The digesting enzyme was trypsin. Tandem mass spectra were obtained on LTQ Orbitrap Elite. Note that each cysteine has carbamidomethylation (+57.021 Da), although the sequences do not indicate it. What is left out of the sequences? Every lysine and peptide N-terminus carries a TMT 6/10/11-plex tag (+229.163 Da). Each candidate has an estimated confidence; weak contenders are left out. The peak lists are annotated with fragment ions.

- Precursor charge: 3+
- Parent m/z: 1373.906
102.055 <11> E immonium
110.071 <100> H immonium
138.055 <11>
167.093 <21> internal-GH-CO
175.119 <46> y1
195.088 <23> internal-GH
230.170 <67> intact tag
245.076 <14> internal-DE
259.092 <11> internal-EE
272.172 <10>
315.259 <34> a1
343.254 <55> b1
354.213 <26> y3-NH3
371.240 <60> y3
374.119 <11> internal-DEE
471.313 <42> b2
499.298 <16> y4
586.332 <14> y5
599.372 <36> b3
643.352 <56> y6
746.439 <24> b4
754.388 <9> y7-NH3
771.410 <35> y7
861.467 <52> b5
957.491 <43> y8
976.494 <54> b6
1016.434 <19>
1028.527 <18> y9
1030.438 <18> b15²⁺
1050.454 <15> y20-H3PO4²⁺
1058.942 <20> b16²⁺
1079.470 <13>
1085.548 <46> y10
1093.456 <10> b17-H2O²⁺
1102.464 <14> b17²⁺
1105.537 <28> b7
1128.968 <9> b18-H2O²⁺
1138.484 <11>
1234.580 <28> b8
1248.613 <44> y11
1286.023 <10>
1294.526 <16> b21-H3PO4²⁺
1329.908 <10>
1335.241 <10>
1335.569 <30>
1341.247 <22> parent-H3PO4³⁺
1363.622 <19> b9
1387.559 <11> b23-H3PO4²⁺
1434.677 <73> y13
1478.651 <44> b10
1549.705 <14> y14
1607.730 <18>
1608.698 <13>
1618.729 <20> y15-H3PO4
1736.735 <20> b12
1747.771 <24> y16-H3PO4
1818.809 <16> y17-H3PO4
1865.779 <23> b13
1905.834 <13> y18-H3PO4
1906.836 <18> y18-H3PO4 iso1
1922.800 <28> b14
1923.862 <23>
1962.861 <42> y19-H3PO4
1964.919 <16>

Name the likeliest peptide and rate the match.
IQQFDDEEEDEEEGHGSAES(ph)DGEYGAWQGSQPVR
Posterior probability: 98%

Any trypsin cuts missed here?
Missed cleavages: none.